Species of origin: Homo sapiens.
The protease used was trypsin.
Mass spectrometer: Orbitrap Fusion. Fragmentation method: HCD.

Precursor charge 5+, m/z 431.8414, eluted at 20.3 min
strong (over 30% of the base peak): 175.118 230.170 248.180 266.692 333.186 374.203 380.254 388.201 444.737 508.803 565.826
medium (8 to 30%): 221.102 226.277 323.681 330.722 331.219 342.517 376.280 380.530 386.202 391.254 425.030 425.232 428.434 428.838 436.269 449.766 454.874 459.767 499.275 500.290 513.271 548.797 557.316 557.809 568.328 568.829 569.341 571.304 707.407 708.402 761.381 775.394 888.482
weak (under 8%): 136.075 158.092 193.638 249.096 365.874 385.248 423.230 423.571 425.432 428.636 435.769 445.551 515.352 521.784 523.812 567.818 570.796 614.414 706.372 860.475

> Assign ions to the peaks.
m/z 175.118: y1
m/z 266.692: y2++
m/z 330.722: y3++
m/z 380.254: y4++
m/z 508.803: y6++
m/z 565.826: y7++
m/z 193.638: b1++
m/z 323.681: b3++
m/z 775.394: b4
m/z 388.201: b4++
m/z 888.482: b5
m/z 444.737: b5++
m/z 513.271: b6++
m/z 342.517: b6+++
m/z 380.530: b7+++
m/z 158.092: y1-NH3
m/z 515.352: y2-NH3
m/z 435.769: y5-H2O++
m/z 557.316: y7-NH3++
m/z 500.290: b2-NH3
m/z 428.434: p-NH3^5
m/z 230.170: cleaved tag
m/z 428.636: p-NH3^5 M+1
m/z 428.838: p-NH3^5 M+2

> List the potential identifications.
(tmt)-RMEELHNQEVQK(tmt)R (0.99)

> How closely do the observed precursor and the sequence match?
Error -1.3 ppm vs. calculated m/z 431.8419.

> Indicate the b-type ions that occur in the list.
b1, b3, b4, b5, b6 and b7.

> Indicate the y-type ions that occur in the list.
y1, y2, y3, y4, y6 and y7.